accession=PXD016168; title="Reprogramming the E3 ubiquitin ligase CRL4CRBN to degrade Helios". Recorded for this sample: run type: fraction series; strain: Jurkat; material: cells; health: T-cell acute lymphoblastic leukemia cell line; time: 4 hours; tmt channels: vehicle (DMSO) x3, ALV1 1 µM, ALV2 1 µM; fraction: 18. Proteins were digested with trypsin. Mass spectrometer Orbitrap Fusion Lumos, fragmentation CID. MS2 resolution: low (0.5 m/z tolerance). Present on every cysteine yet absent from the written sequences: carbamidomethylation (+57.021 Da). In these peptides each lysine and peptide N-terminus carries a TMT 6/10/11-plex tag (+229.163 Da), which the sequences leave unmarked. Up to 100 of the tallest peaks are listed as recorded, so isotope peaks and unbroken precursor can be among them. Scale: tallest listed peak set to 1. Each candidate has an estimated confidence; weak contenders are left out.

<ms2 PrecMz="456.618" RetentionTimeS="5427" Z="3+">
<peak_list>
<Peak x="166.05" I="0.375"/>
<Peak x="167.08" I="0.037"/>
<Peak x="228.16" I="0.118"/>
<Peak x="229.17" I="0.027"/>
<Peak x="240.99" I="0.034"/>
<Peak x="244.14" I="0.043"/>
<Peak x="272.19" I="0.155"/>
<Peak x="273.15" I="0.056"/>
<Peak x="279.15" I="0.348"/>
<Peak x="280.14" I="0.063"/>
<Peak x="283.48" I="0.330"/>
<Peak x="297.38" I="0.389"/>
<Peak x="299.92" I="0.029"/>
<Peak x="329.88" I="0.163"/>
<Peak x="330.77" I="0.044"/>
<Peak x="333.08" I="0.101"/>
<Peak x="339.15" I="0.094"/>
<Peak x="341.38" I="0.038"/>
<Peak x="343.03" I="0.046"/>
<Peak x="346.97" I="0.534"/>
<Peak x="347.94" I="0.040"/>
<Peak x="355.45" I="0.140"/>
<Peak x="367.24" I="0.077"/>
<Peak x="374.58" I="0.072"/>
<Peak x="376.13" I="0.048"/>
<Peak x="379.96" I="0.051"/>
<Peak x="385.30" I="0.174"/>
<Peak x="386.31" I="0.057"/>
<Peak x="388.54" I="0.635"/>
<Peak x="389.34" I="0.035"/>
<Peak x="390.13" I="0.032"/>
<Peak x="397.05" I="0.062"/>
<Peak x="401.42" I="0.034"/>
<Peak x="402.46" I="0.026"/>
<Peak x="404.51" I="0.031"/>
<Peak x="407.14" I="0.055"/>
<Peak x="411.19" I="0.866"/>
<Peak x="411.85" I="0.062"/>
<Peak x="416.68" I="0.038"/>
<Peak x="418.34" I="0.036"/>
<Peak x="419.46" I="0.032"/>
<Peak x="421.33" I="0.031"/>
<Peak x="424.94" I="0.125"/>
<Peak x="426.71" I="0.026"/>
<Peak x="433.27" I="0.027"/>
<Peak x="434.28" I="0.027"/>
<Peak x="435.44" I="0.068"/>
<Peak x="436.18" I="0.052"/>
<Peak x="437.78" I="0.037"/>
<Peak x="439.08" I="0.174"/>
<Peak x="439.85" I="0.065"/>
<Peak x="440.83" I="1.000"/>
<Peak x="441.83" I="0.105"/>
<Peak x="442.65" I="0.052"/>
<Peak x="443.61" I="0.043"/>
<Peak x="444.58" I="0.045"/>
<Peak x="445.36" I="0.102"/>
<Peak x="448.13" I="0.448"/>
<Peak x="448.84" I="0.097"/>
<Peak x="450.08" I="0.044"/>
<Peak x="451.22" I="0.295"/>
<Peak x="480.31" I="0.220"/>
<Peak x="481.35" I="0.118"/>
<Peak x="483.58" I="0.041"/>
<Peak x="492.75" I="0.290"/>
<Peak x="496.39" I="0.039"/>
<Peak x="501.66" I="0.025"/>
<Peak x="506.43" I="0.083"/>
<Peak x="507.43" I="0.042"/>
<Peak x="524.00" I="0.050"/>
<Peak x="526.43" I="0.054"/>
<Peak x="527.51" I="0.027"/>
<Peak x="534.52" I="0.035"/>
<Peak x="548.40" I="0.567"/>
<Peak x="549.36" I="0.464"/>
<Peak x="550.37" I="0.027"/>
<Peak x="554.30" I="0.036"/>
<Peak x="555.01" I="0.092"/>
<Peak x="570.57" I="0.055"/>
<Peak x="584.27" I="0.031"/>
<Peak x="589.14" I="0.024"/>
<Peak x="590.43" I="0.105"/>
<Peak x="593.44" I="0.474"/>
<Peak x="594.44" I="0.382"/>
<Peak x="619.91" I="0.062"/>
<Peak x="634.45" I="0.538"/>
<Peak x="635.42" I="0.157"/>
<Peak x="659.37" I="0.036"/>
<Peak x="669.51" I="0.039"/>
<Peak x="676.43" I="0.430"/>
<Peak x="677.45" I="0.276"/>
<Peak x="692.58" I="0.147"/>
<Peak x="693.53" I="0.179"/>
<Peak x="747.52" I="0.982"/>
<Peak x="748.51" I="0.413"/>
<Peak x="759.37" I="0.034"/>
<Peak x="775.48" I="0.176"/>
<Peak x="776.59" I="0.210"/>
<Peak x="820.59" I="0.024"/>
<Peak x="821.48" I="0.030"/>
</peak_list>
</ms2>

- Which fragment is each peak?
  * 272.19 = y2
* 385.30 = y3
* 548.40 = y4
* 676.43 = y5
* 775.48 = y6
* 388.54 = y6^2
* 480.31 = b2
* 593.44 = b3
* 297.38 = b3^2
* 692.58 = b4
* 346.97 = b4^2
* 820.59 = b5
* 411.19 = b5^2
* 339.15 = y5^2 or a1
* 386.31 = y3+i

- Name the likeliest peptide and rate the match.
  HLIVQYLPR, very high

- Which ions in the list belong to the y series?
  y2, y3, y4, y5 and y6.